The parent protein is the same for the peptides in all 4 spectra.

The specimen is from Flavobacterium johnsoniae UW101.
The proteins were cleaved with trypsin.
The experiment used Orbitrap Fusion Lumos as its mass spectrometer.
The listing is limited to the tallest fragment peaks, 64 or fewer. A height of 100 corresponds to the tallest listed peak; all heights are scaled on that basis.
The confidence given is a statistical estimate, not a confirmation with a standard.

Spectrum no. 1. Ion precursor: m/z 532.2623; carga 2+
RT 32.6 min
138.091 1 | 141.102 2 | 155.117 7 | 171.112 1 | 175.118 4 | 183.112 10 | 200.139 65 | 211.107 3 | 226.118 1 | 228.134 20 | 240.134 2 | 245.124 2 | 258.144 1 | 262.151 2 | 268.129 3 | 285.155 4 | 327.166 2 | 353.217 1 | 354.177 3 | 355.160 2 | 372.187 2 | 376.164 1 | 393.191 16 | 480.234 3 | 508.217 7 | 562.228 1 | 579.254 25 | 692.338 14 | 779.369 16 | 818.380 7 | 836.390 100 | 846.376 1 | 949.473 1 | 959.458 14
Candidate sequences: {"NLGSIADMSR": "99%"}
Fragment assignments: 175.118 y1+; 262.151 y2+; 393.191 y3+; 508.217 y4+; 579.254 y5+; 692.338 y6+; 779.369 y7+; 836.390 y8+; 949.473 y9+; 228.134 b2+; 285.155 b3+; 372.187 b4+; 245.124 y2-NH3+; 376.164 y3-NH3+; 562.228 y5-NH3+; 818.380 y8-H2O+; 211.107 b2-NH3+; 268.129 b3-NH3+; 354.177 b4-H2O+; 355.160 b4-NH3+; 200.139 a2+; 171.112 internal LG; 240.134 internal LGS-H2O; 258.144 internal LGS

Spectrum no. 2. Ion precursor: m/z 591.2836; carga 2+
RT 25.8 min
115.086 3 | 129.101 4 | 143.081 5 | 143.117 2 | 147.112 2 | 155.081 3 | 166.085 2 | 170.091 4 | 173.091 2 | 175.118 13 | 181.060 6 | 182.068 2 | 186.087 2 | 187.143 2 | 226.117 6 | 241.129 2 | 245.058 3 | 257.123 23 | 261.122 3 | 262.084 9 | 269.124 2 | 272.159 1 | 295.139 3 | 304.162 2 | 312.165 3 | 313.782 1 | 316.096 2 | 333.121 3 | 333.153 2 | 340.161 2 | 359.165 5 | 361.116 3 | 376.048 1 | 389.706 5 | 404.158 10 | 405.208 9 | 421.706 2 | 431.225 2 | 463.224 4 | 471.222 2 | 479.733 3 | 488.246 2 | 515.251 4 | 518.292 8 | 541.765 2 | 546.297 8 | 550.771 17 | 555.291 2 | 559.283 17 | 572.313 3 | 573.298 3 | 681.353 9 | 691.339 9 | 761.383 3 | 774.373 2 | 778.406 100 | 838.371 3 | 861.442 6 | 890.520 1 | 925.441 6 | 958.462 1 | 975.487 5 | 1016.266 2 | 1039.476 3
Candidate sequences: {"AANM(+15.99)PYITER": "99%"}
Fragment assignments: 175.118 y1+; 304.162 y2+; 405.208 y3+; 518.292 y4+; 681.353 y5+; 778.406 y6+; 389.706 y6++; 925.441 y7+; 463.224 y7++; 1039.476 y8+; 143.081 b2+; 257.123 b3+; 404.158 b4+; 761.383 y6-NH3+; 861.442 y7-CH4SO+; 431.225 y7-CH4SO++; 975.487 y8-CH4SO+; 340.161 b4-CH4SO+; 115.086 a2+; 559.283 prec-CH4SO++; 186.087 internal AN; 261.122 internal PY; 262.084 internal NM(+15.99); 333.121 internal ANM(+15.99)

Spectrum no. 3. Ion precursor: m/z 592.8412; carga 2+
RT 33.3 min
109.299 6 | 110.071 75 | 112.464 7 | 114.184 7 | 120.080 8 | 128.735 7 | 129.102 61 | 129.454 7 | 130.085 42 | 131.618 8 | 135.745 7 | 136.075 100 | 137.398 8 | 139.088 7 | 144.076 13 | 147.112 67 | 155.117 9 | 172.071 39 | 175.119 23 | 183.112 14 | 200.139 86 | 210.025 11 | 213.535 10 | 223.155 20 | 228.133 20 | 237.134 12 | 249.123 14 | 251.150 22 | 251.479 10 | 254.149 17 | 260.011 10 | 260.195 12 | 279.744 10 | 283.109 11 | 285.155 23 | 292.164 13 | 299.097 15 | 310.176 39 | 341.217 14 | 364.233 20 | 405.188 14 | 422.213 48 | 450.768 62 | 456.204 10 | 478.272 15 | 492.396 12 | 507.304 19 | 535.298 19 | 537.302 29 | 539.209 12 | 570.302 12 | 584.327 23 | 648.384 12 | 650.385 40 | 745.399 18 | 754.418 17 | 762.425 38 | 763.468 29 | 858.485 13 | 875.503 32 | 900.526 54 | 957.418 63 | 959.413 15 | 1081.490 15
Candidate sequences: {"NGIHIINLYK": "99%"}
Fragment assignments: 147.112 y1+; 310.176 y2+; 537.302 y4+; 650.385 y5+; 763.468 y6+; 900.526 y7+; 450.768 y7++; 507.304 y8++; 172.071 b2+; 285.155 b3+; 422.213 b4+; 535.298 b5+; 648.384 b6+; 762.425 b7+; 875.503 b8+; 129.102 y1-H2O+; 130.085 y1-NH3+; 292.164 y2-H2O+; 405.188 b4-NH3+; 745.399 b7-NH3+; 858.485 b8-NH3+; 144.076 a2+; 584.327 prec-NH3++; 200.139 internal IN-CO; 223.155 internal IH-CO; 228.133 internal IN; 251.150 internal IH; 341.217 internal IIN; 364.233 internal IHI; 478.272 internal HIIN; 110.071 immonium H; 136.075 immonium Y

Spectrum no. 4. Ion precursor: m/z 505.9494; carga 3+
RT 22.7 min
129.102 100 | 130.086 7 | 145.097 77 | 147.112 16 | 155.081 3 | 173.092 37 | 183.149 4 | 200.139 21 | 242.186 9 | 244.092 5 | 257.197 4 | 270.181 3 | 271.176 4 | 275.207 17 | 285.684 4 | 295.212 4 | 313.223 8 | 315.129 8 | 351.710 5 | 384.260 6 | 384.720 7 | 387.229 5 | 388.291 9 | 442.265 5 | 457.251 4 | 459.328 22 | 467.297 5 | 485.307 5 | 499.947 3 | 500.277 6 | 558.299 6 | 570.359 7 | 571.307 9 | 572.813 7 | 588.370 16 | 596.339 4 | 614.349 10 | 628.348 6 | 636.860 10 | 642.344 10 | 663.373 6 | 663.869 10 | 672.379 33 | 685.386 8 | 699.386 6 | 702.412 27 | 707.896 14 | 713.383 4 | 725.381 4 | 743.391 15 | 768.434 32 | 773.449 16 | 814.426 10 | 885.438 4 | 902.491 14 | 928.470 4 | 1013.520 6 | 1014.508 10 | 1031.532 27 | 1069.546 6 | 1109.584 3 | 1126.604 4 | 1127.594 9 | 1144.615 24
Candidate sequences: {"TAAKIEEANEALKK": "99%"}
Fragment assignments: 147.112 y1+; 275.207 y2+; 388.291 y3+; 459.328 y4+; 588.370 y5+; 702.412 y6+; 351.710 y6++; 773.449 y7+; 387.229 y7++; 902.491 y8+; 1031.532 y9+; 1144.615 y10+; 572.813 y10++; 636.860 y11++; 672.379 y12++; 707.896 y13++; 173.092 b2+; 485.307 b5+; 614.349 b6+; 743.391 b7+; 814.426 b8+; 928.470 b9+; 129.102 y1-H2O+; 130.086 y1-NH3+; 257.197 y2-H2O+; 570.359 y5-H2O+; 285.684 y5-H2O++; 685.386 y6-NH3+; 1013.520 y9-H2O+; 1014.508 y9-NH3+; 1126.604 y10-H2O+; 1127.594 y10-NH3+; 628.348 y11-NH3++; 663.373 y12-H2O++; 663.869 y12-NH3++; 699.386 y13-NH3++; 155.081 b2-H2O+; 467.297 b5-H2O+; 596.339 b6-H2O+; 725.381 b7-H2O+; 145.097 a2+; 499.947 prec-H2O+++; 500.277 prec-NH3+++; 200.139 internal AK; 242.186 internal KI; 244.092 internal NE; 271.176 internal AAK; 313.223 internal AKI; 315.129 internal EAN; 384.260 internal AAKI; 442.265 internal AKIE

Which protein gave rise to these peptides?
Small ribosomal subunit protein uS2 (rpsB, A5FJG9).

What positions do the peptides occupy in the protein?
NGIHIINLYK (37-46), TAAKIEEANEALKK (47-60), AANMPYITER (87-96), NLGSIADMSR (148-157).

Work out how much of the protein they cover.
covered=44; length=254 residues; coverage=17%